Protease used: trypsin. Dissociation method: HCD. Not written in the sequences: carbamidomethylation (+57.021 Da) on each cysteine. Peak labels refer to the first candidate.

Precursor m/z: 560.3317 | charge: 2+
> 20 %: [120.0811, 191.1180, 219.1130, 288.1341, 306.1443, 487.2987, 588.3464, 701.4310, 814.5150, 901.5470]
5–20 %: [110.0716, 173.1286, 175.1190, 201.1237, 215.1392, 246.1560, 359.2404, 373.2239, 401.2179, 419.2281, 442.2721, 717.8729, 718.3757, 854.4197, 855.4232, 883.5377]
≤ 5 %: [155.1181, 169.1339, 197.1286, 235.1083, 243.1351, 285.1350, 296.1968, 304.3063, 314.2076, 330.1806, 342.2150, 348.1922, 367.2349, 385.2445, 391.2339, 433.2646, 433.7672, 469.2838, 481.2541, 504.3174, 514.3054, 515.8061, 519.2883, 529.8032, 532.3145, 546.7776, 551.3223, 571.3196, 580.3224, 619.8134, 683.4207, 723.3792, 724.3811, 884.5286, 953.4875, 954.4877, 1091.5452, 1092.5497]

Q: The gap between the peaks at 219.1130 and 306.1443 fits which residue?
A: The match is serine (S): gap 87.0313, residue mass 87.0320.

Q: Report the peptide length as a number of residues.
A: It has 10 residues.

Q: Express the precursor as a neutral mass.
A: 1118.649 Da, i.e. (m/z − 1.00728) × 2.

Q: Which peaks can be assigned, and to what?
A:
m/z 175.1190: y1 +R
m/z 246.1560: y2 +A
m/z 359.2404: y3 +L
m/z 487.2987: y4 +Q
m/z 588.3464: y5 +T
m/z 701.4310: y6 +L
m/z 814.5150: y7 +L
m/z 901.5470: y8 +S
m/z 219.1130: b2 +AF
m/z 306.1443: b3 +S
m/z 419.2281: b4 +L
m/z 532.3145: b5 +L
m/z 342.2150: y3-NH3
m/z 571.3196: y5-NH3
m/z 683.4207: y6-H2O
m/z 883.5377: y8-H2O
m/z 884.5286: y8-NH3
m/z 442.2721: y8-H2O++
m/z 515.8061: y9-H2O++
m/z 288.1341: b3-H2O
m/z 401.2179: b4-H2O
m/z 514.3054: b5-H2O
m/z 191.1180: a2
m/z 391.2339: a4
m/z 504.3174: a5
m/z 551.3223: precursor-H2O++
m/z 173.1286: SL-CO internal
m/z 197.1286: LT-H2O internal
m/z 201.1237: SL internal
m/z 215.1392: LT internal
m/z 235.1083: FS internal
m/z 296.1968: SLL-H2O internal
m/z 314.2076: SLL internal
m/z 330.1806: FSL-H2O internal
m/z 348.1922: FSL internal
m/z 120.0811: imm(F)

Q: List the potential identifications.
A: AFSLLTQLAR
Confidence in the match: 99%

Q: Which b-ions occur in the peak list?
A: b2, b3, b4 and b5.

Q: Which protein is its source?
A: Zinc finger protein 780B (ZNF780B, Q9Y6R6), residues 481 to 490.

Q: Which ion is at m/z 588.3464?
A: The m/z 588.3464 peak is y5, meaning the last 5 residues (TQLAR), charge 1+.

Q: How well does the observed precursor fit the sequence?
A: The m/z should be 560.3297 in theory, so the error is +3.6 ppm.